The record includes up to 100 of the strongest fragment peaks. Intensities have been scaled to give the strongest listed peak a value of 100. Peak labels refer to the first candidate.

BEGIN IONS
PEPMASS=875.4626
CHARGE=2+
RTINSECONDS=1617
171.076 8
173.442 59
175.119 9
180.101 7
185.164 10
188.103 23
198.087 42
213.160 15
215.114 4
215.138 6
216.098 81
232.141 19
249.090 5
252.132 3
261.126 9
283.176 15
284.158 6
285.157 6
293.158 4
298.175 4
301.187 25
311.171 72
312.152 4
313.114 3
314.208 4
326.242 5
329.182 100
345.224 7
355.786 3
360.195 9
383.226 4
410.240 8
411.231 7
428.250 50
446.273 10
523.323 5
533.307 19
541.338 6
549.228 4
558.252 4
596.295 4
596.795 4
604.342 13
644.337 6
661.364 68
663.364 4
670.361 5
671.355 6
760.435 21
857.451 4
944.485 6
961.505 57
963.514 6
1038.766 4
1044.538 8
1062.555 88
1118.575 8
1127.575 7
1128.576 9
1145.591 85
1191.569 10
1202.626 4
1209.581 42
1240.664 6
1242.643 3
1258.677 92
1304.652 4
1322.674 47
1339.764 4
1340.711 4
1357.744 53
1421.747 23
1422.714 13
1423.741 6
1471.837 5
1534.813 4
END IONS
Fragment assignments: 329.18 (b3), 1258.68 (y13-CH4SO), 1062.56 (y11), 1145.59 (y12-CH4SO), 216.10 (b2), 311.17 (b3-H2O), 661.36 (y7), 961.51 (y10), 1357.74 (y14-CH4SO), 428.25 (b4), 1322.67 (y13), 1209.58 (y12), 198.09 (b2-H2O), 301.19 (a3), 188.10 (a2), 1421.75 (y14), 760.44 (y8), 232.14 (y2), 533.31 (y5), 213.16 (int IV), 604.34 (y6), 185.16 (int IV-CO), 1191.57 (y12-H2O), 446.27 (y4), 261.13 (int IM(ox)), 175.12 (y1), 1128.58 (b11-H2O), 360.20 (int VIM(ox)), 1044.54 (y11-H2O), 410.24 (b4-H2O), 345.22 (y3), 541.34 (b5), 644.34 (y7-NH3), 944.49 (y10-NH3), 215.14 (int TI), 523.32 (b5-H2O), 670.36 (b6-H2O), 249.09 (int M(ox)T), 326.24 (int IVI), 312.15 (b3-NH3), 596.80 (y12-H2O^2 iso1), 857.45 (y9-NH3), 1534.81 (y15), 314.21 (int TIV), 1304.65 (b13), 596.30 (y12-H2O^2), 215.11 (y2-NH3)
Best candidate: NTIVIM(ox)TSNVGASTIGR
Confidence: near certain
Mods: oxidation on M6
Calculated mass: 1748.9091 Da
Precursor error: +0.9 ppm
From protein: Class III stress response-related ATPase, AAA+ superfamily (clpC, Q18CA9)
Residues: 656-672
Observed mass: 1748.911 Da

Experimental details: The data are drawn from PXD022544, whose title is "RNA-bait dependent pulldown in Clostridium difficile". The material is from Clostridioides difficile 630. Bait RNAs coupled to adaptor-biotin streptavidin Dynabeads M-270; lysate applied, washed, eluted with LDS sample buffer; LC-MS/MS on Orbitrap Fusion. The sample: strain: 630; material: cell lysate; extract: RNA-bait pull-down eluate (streptavidin beads). The proteins had been digested by trypsin. Mass spectrometer: Orbitrap Fusion. Fragmentation method: HCD.